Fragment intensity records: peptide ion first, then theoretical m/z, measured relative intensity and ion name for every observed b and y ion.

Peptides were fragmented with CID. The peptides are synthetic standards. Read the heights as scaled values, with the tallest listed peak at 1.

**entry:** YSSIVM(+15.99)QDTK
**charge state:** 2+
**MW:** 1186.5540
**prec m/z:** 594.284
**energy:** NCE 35
m/z	intensité	attribution
248.160	0.295	y2
251.103	0.148	b2
338.135	0.066	b3
363.187	0.033	y3
369.179	0.082	y6(2+)
425.721	0.016	y7(2+)
451.219	0.148	b4
469.237	0.180	y8(2+)
491.246	0.148	y4
512.753	0.180	y9(2+)
550.287	0.164	b5
638.281	0.524	y5
697.323	0.049	b6
737.350	1.000	y6
825.381	0.033	b7
850.434	0.410	y7
937.466	0.558	y8
940.408	0.508	b8
1024.498	0.164	y9
1041.456	0.131	b9
$$$$

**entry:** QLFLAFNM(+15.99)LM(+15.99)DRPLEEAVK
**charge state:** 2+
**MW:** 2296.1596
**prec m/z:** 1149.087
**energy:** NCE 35
m/z	intensité	attribution
785.440	0.091	y7
926.460	0.045	b15(2+)
941.541	0.545	y8
981.486	0.045	b8
990.982	0.045	b16(2+)
1026.500	0.091	b17(2+)
1028.516	0.091	y17(2+)
1056.568	0.045	y9
1076.034	0.136	b18(2+)
1085.058	1.000	y18(2+)
1356.633	0.136	b11
1577.766	0.045	y13
1724.835	0.045	y14
1851.913	0.045	b15
$$$$

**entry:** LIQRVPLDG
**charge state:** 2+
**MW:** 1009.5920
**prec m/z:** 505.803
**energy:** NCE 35
m/z	intensité	attribution
191.066	0.080	y2
227.175	0.200	b2
304.150	0.020	y3
305.705	0.020	b5(2+)
354.232	0.060	b6(2+)
355.234	0.070	b3
392.719	0.120	y7(2+)
401.203	0.790	y4
410.774	0.200	b7(2+)
449.261	0.090	y8(2+)
468.287	0.670	b8(2+)
500.271	0.020	y5
511.335	0.040	b4
610.404	1.000	b5
656.373	0.120	y6
707.456	0.030	b6
784.431	0.720	y7
820.540	0.280	b7
897.515	0.020	y8
$$$$

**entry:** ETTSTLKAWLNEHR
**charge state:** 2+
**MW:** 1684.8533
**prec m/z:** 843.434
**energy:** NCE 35
m/z	intensité	attribution
312.178	0.189	y2
441.220	0.057	y3
527.283	0.038	y8(2+)
555.263	0.208	y4
583.825	0.038	y9(2+)
633.309	0.076	b6
634.349	0.076	y10(2+)
668.347	0.321	y5
677.865	0.076	y11(2+)
687.849	0.038	b12(2+)
728.389	0.151	y12(2+)
756.378	0.076	b13(2+)
761.404	0.113	b7
778.913	0.132	y13(2+)
832.441	0.208	b8
854.427	0.660	y6
925.464	1.000	y7
1018.520	0.094	b9
1053.559	0.566	y8
1131.604	0.076	b10
1166.643	0.208	y9
1245.647	0.038	b11
1267.691	0.057	y10
1374.690	0.113	b12
1511.749	0.113	b13
$$$$

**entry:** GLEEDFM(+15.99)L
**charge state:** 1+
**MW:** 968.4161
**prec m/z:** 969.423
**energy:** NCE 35
m/z	intensité	attribution
279.137	0.020	y2
426.206	0.110	y3
429.198	0.040	b4
541.233	0.100	y4
544.225	0.070	b5
670.275	0.100	y5
691.293	0.620	b6
799.318	0.140	y6
838.329	1.000	b7
912.402	0.020	y7
$$$$

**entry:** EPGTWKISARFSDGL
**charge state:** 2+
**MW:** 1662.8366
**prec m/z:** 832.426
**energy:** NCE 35
m/z	intensité	attribution
571.251	0.031	b5
637.338	0.062	b11(2+)
640.343	0.031	y11(2+)
694.352	0.062	y6
719.378	0.250	y13(2+)
738.367	0.156	b13(2+)
765.389	0.062	y7
766.878	0.188	b14(2+)
767.904	1.000	y14(2+)
812.430	0.031	b7
852.421	0.281	y8
965.505	0.281	y9
1093.600	0.188	y10
1279.679	0.031	y11
$$$$

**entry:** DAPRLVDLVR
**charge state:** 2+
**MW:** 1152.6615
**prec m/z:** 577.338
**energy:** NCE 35
m/z	intensité	attribution
175.119	0.020	y1
387.271	0.260	y3
484.306	0.050	y8(2+)
502.298	0.010	y4
519.825	1.000	y9(2+)
601.367	0.010	y5
652.378	0.100	b6
714.451	0.030	y6
767.405	0.230	b7
880.489	0.020	b8
979.557	0.050	b9
$$$$

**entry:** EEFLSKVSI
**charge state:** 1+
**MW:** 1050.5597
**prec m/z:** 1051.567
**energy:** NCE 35
m/z	intensité	attribution
406.161	0.060	b3
446.297	0.050	y4
519.245	0.050	b4
533.329	0.070	y5
606.277	0.100	b5
646.413	0.020	y6
734.372	0.150	b6
793.482	0.070	y7
833.440	1.000	b7
920.472	0.260	b8
922.524	0.030	y8
$$$$

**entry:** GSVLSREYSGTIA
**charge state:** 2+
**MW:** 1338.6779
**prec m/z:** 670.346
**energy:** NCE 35
m/z	intensité	attribution
203.139	0.024	y2
300.677	0.024	b6(2+)
361.208	0.048	y4
448.240	0.095	y5
548.785	0.024	y10(2+)
569.280	0.238	b11(2+)
598.320	0.071	y11(2+)
600.346	0.071	b6
611.304	0.310	y6
625.822	1.000	b12(2+)
641.836	0.095	y12(2+)
729.389	0.071	b7
740.346	0.024	y7
892.452	0.310	b8
896.447	0.048	y8
979.484	0.190	b9
983.479	0.095	y9
1036.506	0.048	b10
1096.563	0.024	y10
1137.553	0.333	b11
$$$$

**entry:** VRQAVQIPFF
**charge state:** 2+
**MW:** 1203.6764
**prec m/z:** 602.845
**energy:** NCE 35
m/z	intensité	attribution
313.155	0.020	y2
398.245	0.010	b7(2+)
410.207	0.770	y3
446.772	0.050	b8(2+)
455.272	0.020	b4
520.306	0.170	b9(2+)
523.292	0.090	y4
554.341	0.090	b5
651.350	0.050	y5
682.399	0.100	b6
750.419	0.010	y6
795.484	1.000	b7
1039.605	0.020	b9
$$$$

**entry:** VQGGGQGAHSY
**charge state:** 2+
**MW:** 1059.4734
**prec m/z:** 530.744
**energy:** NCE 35
m/z	intensité	attribution
228.134	0.280	b2
269.113	0.020	y2
285.156	0.030	b3
388.670	0.020	y8(2+)
406.172	0.060	y3
440.207	0.060	b10(2+)
477.209	0.020	y4
481.210	0.190	y10(2+)
655.316	0.020	b8
719.311	0.030	y7
776.332	0.060	y8
792.375	0.020	b9
833.354	1.000	y9
$$$$

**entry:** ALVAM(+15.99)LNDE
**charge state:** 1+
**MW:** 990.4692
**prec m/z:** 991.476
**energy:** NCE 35
m/z	intensité	attribution
355.234	0.010	b4
377.130	0.010	y3
490.214	0.120	y4
502.269	0.190	b5
615.353	0.420	b6
637.250	0.230	y5
708.287	0.400	y6
729.396	0.310	b7
807.355	0.270	y7
844.423	1.000	b8
920.439	0.020	y8
$$$$

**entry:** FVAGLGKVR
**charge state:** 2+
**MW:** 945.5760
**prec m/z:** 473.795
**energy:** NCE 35
m/z	intensité	attribution
175.119	0.090	y1
247.144	0.270	b2
274.187	0.060	y2
286.698	0.050	y5(2+)
315.208	0.090	y6(2+)
318.181	0.070	b3
350.727	0.950	y7(2+)
375.203	0.050	b4
400.261	0.160	y8(2+)
402.282	0.050	y3
459.304	0.420	y4
488.287	0.040	b5
545.308	0.020	b6
572.388	0.100	y5
629.409	0.320	y6
673.403	0.010	b7
700.446	1.000	y7
772.472	0.050	b8
$$$$